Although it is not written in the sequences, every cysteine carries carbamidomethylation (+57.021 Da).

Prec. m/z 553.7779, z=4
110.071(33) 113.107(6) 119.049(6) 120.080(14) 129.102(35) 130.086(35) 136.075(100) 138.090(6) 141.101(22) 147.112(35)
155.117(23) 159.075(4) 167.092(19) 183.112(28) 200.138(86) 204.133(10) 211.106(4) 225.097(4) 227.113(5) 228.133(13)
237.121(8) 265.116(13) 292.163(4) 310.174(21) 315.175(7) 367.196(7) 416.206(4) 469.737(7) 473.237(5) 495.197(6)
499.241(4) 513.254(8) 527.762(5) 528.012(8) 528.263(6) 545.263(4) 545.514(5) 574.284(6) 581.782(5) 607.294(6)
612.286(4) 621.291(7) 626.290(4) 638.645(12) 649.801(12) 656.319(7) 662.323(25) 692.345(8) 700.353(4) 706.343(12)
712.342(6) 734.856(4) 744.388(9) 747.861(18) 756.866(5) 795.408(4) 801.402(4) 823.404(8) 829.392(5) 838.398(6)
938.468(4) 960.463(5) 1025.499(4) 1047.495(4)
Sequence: no peptide assigned
Precursor neutral mass: 2211.082 Da

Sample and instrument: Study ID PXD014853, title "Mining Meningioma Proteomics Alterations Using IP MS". Species sampled: Homo sapiens. Experimental condition: material: brain tumor tissue lysate; treatment: immunoprecipitation with anti-ANXA2 antibody; extract: ANXA2 immunoprecipitate, SDS-PAGE separated. Enzymatic digestion was performed using trypsin. Mass spectrometer Q Exactive, fragmentation HCD.